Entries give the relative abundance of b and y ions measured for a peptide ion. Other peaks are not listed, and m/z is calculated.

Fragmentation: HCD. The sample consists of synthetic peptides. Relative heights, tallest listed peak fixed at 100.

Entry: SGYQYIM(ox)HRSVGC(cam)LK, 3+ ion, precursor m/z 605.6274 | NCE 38
<peaks>
m/z 145.061 intensiteit 37 (b2)
m/z 147.113 intensiteit 100 (y1)
m/z 260.197 intensiteit 46 (y2)
m/z 308.124 intensiteit 50 (b3)
m/z 410.229 intensiteit 6 (y7++)
m/z 420.228 intensiteit 23 (y3)
m/z 436.183 intensiteit 8 (b4)
m/z 477.249 intensiteit 45 (y4)
m/z 478.758 intensiteit 43 (y8++)
m/z 552.276 intensiteit 52 (y9++)
m/z 576.317 intensiteit 7 (y5)
m/z 608.818 intensiteit 42 (y10++)
m/z 663.349 intensiteit 28 (y6)
m/z 690.350 intensiteit 63 (y11++)
m/z 754.379 intensiteit 18 (y12++)
m/z 819.451 intensiteit 29 (y7)
m/z 956.509 intensiteit 48 (y8)
m/z 1103.545 intensiteit 14 (y9)
</peaks>

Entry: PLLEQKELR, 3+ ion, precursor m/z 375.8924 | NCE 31
<peaks>
m/z 175.119 intensiteit 43 (y1)
m/z 211.144 intensiteit 55 (b2)
m/z 273.174 intensiteit 4 (y4++)
m/z 288.203 intensiteit 100 (y2)
m/z 324.228 intensiteit 22 (b3)
m/z 337.203 intensiteit 7 (y5++)
m/z 401.725 intensiteit 11 (y6++)
m/z 417.246 intensiteit 94 (y3)
m/z 453.271 intensiteit 13 (b4)
m/z 458.267 intensiteit 42 (y7++)
m/z 514.809 intensiteit 18 (y8++)
m/z 545.341 intensiteit 61 (y4)
m/z 673.399 intensiteit 68 (y5)
m/z 802.442 intensiteit 89 (y6)
m/z 915.526 intensiteit 15 (y7)
</peaks>

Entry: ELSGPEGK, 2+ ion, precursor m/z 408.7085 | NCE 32
<peaks>
m/z 147.113 intensiteit 56 (y1)
m/z 204.134 intensiteit 46 (y2)
m/z 215.618 intensiteit 20 (y4++)
m/z 243.134 intensiteit 12 (b2)
m/z 333.177 intensiteit 8 (y3)
m/z 430.230 intensiteit 62 (y4)
m/z 487.251 intensiteit 36 (y5)
m/z 574.283 intensiteit 100 (y6)
m/z 687.367 intensiteit 4 (y7)
</peaks>

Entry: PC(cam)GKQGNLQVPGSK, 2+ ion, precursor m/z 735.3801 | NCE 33
<peaks>
m/z 147.113 intensiteit 2 (y1)
m/z 234.145 intensiteit 6 (y2)
m/z 258.091 intensiteit 12 (b2)
m/z 291.166 intensiteit 6 (y3)
m/z 315.112 intensiteit 4 (b3)
m/z 388.219 intensiteit 100 (y4)
m/z 443.207 intensiteit 7 (b4)
m/z 487.287 intensiteit 9 (y5)
m/z 492.240 intensiteit 2 (b9++)
m/z 541.774 intensiteit 2 (b10++)
m/z 571.266 intensiteit 6 (b5)
m/z 578.328 intensiteit 1 (y11++)
m/z 606.838 intensiteit 1 (y12++)
m/z 615.346 intensiteit 2 (y6)
m/z 628.287 intensiteit 1 (b6)
m/z 686.854 intensiteit 9 (y13++)
m/z 728.430 intensiteit 2 (y7)
m/z 742.330 intensiteit 3 (b7)
m/z 842.473 intensiteit 2 (y8)
m/z 855.414 intensiteit 4 (b8)
m/z 899.495 intensiteit 8 (y9)
m/z 983.473 intensiteit 9 (b9)
m/z 1027.553 intensiteit 5 (y10)
m/z 1082.541 intensiteit 20 (b10)
m/z 1212.670 intensiteit 6 (y12)
m/z 1372.700 intensiteit 1 (y13)
</peaks>

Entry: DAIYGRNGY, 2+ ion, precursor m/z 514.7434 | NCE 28
<peaks>
m/z 182.081 intensiteit 2 (y1)
m/z 187.071 intensiteit 17 (b2)
m/z 239.103 intensiteit 1 (y2)
m/z 300.155 intensiteit 17 (b3)
m/z 353.146 intensiteit 1 (y3)
m/z 365.169 intensiteit 5 (y6++)
m/z 421.711 intensiteit 9 (y7++)
m/z 424.206 intensiteit 1 (b8++)
m/z 463.219 intensiteit 1 (b4)
m/z 509.247 intensiteit 2 (y4)
m/z 566.268 intensiteit 43 (y5)
m/z 676.341 intensiteit 1 (b6)
m/z 729.331 intensiteit 100 (y6)
m/z 790.384 intensiteit 1 (b7)
m/z 842.416 intensiteit 13 (y7)
m/z 847.406 intensiteit 1 (b8)
m/z 913.453 intensiteit 1 (y8)
</peaks>

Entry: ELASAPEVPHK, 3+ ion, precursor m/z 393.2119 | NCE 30
<peaks>
m/z 147.113 intensiteit 8 (y1)
m/z 191.116 intensiteit 1 (y3++)
m/z 240.650 intensiteit 1 (y4++)
m/z 243.134 intensiteit 4 (b2)
m/z 284.172 intensiteit 12 (y2)
m/z 314.171 intensiteit 1 (b3)
m/z 353.698 intensiteit 100 (y6++)
m/z 381.224 intensiteit 55 (y3)
m/z 389.216 intensiteit 11 (y7++)
m/z 468.251 intensiteit 1 (y9++)
m/z 472.240 intensiteit 1 (b5)
m/z 480.293 intensiteit 14 (y4)
m/z 609.336 intensiteit 14 (y5)
m/z 706.388 intensiteit 44 (y6)
m/z 777.425 intensiteit 6 (y7)
m/z 864.457 intensiteit 3 (y8)
</peaks>

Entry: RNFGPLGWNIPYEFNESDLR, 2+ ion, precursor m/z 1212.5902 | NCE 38
<peaks>
m/z 175.119 intensiteit 23 (y1)
m/z 271.151 intensiteit 3 (b2)
m/z 288.203 intensiteit 100 (y2)
m/z 403.230 intensiteit 2 (y3)
m/z 418.220 intensiteit 2 (b3)
m/z 475.241 intensiteit 3 (b4)
m/z 490.262 intensiteit 8 (y4)
m/z 572.294 intensiteit 1 (b5)
m/z 578.307 intensiteit 1 (b10++)
m/z 619.305 intensiteit 2 (y5)
m/z 685.378 intensiteit 3 (b6)
m/z 733.348 intensiteit 2 (y6)
m/z 742.399 intensiteit 3 (b7)
m/z 880.416 intensiteit 10 (y7)
m/z 928.479 intensiteit 3 (b8)
m/z 1009.458 intensiteit 3 (y8)
m/z 1042.522 intensiteit 11 (b9)
m/z 1155.606 intensiteit 10 (b10)
m/z 1172.522 intensiteit 1 (y9)
m/z 1269.575 intensiteit 16 (y10)
m/z 1382.659 intensiteit 3 (y11)
m/z 1415.722 intensiteit 1 (b12)
m/z 1496.702 intensiteit 2 (y12)
m/z 1544.765 intensiteit 3 (b13)
m/z 1682.781 intensiteit 1 (y13)
</peaks>

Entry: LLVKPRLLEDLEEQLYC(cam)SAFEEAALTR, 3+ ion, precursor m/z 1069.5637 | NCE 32
<peaks>
m/z 175.119 intensiteit 46 (y1)
m/z 227.175 intensiteit 78 (b2)
m/z 276.167 intensiteit 13 (y2)
m/z 326.244 intensiteit 18 (b3)
m/z 389.251 intensiteit 12 (y3)
m/z 460.288 intensiteit 16 (y4)
m/z 531.325 intensiteit 36 (y5)
m/z 531.855 intensiteit 4 (b9++)
m/z 589.369 intensiteit 22 (b10++)
m/z 645.911 intensiteit 9 (b11++)
m/z 660.367 intensiteit 54 (y6)
m/z 710.432 intensiteit 30 (b12++)
m/z 774.953 intensiteit 36 (b13++)
m/z 789.410 intensiteit 45 (y7)
m/z 838.983 intensiteit 81 (b14++)
m/z 895.525 intensiteit 20 (b15++)
m/z 933.661 intensiteit 9 (b8)
m/z 936.479 intensiteit 72 (y8)
m/z 977.056 intensiteit 11 (b16++)
m/z 1007.516 intensiteit 50 (y9)
m/z 1062.703 intensiteit 5 (b9)
m/z 1094.548 intensiteit 83 (y10)
m/z 1177.730 intensiteit 21 (b10)
m/z 1254.578 intensiteit 100 (y11)
m/z 1290.814 intensiteit 6 (b11)
m/z 1417.642 intensiteit 86 (y12)
m/z 1530.726 intensiteit 20 (y13)
m/z 1548.900 intensiteit 20 (b13)
m/z 1676.958 intensiteit 8 (b14)
</peaks>

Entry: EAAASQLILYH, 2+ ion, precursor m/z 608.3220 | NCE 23
<peaks>
m/z 156.077 intensiteit 54 (y1)
m/z 201.087 intensiteit 22 (b2)
m/z 272.124 intensiteit 23 (b3)
m/z 319.140 intensiteit 30 (y2)
m/z 343.161 intensiteit 11 (b4)
m/z 430.193 intensiteit 5 (b5)
m/z 432.224 intensiteit 70 (y3)
m/z 437.245 intensiteit 10 (y7++)
m/z 472.764 intensiteit 6 (y8++)
m/z 508.282 intensiteit 16 (y9++)
m/z 545.308 intensiteit 43 (y4)
m/z 658.392 intensiteit 45 (y5)
m/z 671.336 intensiteit 7 (b7)
m/z 784.420 intensiteit 8 (b8)
m/z 786.451 intensiteit 36 (y6)
m/z 873.483 intensiteit 100 (y7)
m/z 897.504 intensiteit 5 (b9)
m/z 944.520 intensiteit 39 (y8)
m/z 1015.557 intensiteit 34 (y9)
m/z 1060.567 intensiteit 5 (b10)
</peaks>

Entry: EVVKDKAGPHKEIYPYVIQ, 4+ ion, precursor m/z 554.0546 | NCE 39
<peaks>
m/z 147.076 intensiteit 100 (y1)
m/z 229.118 intensiteit 41 (b2)
m/z 260.160 intensiteit 12 (y2)
m/z 328.187 intensiteit 6 (b3)
m/z 531.291 intensiteit 4 (b10++)
m/z 564.642 intensiteit 9 (b15+++)
m/z 571.309 intensiteit 13 (b5)
m/z 595.338 intensiteit 7 (b11++)
m/z 619.345 intensiteit 6 (y5)
m/z 659.859 intensiteit 10 (b12++)
m/z 662.367 intensiteit 5 (y17+++)
m/z 693.874 intensiteit 5 (y11++)
m/z 699.404 intensiteit 5 (b6)
m/z 716.401 intensiteit 15 (b13++)
m/z 757.904 intensiteit 4 (y13++)
m/z 770.441 intensiteit 6 (b7)
m/z 797.933 intensiteit 20 (b14++)
m/z 846.459 intensiteit 8 (b15++)
m/z 879.465 intensiteit 6 (y15++)
m/z 927.991 intensiteit 9 (b16++)
m/z 977.525 intensiteit 5 (b17++)
m/z 1061.574 intensiteit 7 (b10)
</peaks>

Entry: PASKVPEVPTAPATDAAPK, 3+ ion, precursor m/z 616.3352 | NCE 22
<peaks>
m/z 147.113 intensiteit 1 (y1)
m/z 169.097 intensiteit 3 (b2)
m/z 244.166 intensiteit 3 (y2)
m/z 355.198 intensiteit 4 (b7++)
m/z 384.224 intensiteit 2 (b4)
m/z 385.706 intensiteit 37 (y8++)
m/z 404.732 intensiteit 32 (b8++)
m/z 421.224 intensiteit 9 (y9++)
m/z 453.258 intensiteit 11 (b9++)
m/z 483.293 intensiteit 5 (b5)
m/z 503.782 intensiteit 13 (b10++)
m/z 520.275 intensiteit 100 (y11++)
m/z 539.301 intensiteit 41 (b11++)
m/z 569.809 intensiteit 4 (y12++)
m/z 587.827 intensiteit 1 (b12++)
m/z 602.314 intensiteit 3 (y6)
m/z 623.346 intensiteit 2 (b13++)
m/z 673.352 intensiteit 4 (y7)
m/z 673.869 intensiteit 1 (b14++)
m/z 682.856 intensiteit 1 (y14++)
m/z 709.388 intensiteit 4 (b7)
m/z 732.391 intensiteit 1 (y15++)
m/z 770.404 intensiteit 58 (y8)
m/z 802.420 intensiteit 2 (b17++)
m/z 808.456 intensiteit 47 (b8)
m/z 839.954 intensiteit 4 (y17++)
m/z 841.441 intensiteit 9 (y9)
m/z 875.473 intensiteit 1 (y18++)
m/z 942.489 intensiteit 8 (y10)
m/z 1006.557 intensiteit 2 (b10)
m/z 1039.542 intensiteit 15 (y11)
m/z 1077.594 intensiteit 9 (b11)
</peaks>

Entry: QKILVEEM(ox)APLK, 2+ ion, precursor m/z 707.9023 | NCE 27
<peaks>
m/z 147.113 intensiteit 38 (y1)
m/z 257.161 intensiteit 17 (b2)
m/z 260.197 intensiteit 23 (y2)
m/z 357.250 intensiteit 28 (y3)
m/z 370.245 intensiteit 59 (b3)
m/z 428.287 intensiteit 12 (y4)
m/z 483.329 intensiteit 11 (b4)
m/z 575.322 intensiteit 8 (y5)
m/z 582.397 intensiteit 5 (b5)
m/z 643.873 intensiteit 10 (y11++)
m/z 704.365 intensiteit 24 (y6)
m/z 833.407 intensiteit 87 (y7)
m/z 932.476 intensiteit 79 (y8)
m/z 1045.560 intensiteit 100 (y9)
m/z 1058.555 intensiteit 5 (b9)
m/z 1158.644 intensiteit 76 (y10)
</peaks>

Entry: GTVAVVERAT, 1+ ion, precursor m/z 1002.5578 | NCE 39
<peaks>
m/z 120.066 intensiteit 1 (y1)
m/z 159.076 intensiteit 6 (b2)
m/z 191.103 intensiteit 1 (y2)
m/z 258.145 intensiteit 48 (b3)
m/z 329.182 intensiteit 100 (b4)
m/z 347.204 intensiteit 23 (y3)
m/z 428.250 intensiteit 33 (b5)
m/z 476.246 intensiteit 5 (y4)
m/z 527.319 intensiteit 5 (b6)
m/z 575.315 intensiteit 4 (y5)
m/z 656.361 intensiteit 3 (b7)
m/z 674.383 intensiteit 3 (y6)
m/z 745.420 intensiteit 2 (y7)
m/z 812.462 intensiteit 20 (b8)
m/z 844.489 intensiteit 2 (y8)
m/z 883.500 intensiteit 6 (b9)
</peaks>

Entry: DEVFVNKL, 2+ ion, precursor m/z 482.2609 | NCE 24
<peaks>
m/z 132.102 intensiteit 5 (y1)
m/z 245.077 intensiteit 100 (b2)
m/z 260.197 intensiteit 6 (y2)
m/z 310.692 intensiteit 2 (y5++)
m/z 344.145 intensiteit 31 (b3)
m/z 360.226 intensiteit 11 (y6++)
m/z 374.240 intensiteit 17 (y3)
m/z 424.747 intensiteit 1 (y7++)
m/z 473.308 intensiteit 27 (y4)
m/z 491.214 intensiteit 9 (b4)
m/z 590.282 intensiteit 5 (b5)
m/z 620.377 intensiteit 88 (y5)
m/z 704.325 intensiteit 2 (b6)
m/z 719.445 intensiteit 53 (y6)
m/z 832.420 intensiteit 1 (b7)
m/z 848.488 intensiteit 1 (y7)
</peaks>